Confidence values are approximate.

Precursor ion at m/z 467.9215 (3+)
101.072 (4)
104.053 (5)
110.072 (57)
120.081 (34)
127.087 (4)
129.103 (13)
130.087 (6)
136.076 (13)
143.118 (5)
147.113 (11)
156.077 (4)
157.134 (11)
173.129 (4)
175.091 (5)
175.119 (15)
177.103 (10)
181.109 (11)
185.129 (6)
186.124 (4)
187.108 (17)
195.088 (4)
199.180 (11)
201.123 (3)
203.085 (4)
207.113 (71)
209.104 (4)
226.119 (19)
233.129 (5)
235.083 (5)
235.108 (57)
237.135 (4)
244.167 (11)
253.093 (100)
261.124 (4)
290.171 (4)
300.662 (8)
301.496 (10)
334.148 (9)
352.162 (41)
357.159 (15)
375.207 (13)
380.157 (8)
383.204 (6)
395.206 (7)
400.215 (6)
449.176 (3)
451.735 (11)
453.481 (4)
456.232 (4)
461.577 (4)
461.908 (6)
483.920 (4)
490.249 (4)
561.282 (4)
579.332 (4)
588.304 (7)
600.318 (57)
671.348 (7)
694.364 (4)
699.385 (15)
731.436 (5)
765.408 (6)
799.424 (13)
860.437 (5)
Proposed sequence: LISDINK[Carbamidomethyl]AWER
Probability correct: 0.40
Precursor neutral mass: 1400.743 Da
Annotation:
| m/z | ion |
|---|---|
| 175.119 | y1 |
| 199.180 | a2 |
| 490.249 | y3 |
| 561.282 | y4 |
| 588.304 | y9(2+) |
| 860.437 | y6 |

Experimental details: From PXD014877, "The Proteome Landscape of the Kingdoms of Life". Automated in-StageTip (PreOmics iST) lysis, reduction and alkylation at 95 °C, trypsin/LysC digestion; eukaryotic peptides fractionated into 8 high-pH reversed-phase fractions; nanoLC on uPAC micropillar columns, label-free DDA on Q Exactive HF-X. Digestion of the proteins employed trypsin. The peptide ions were fragmented by HCD.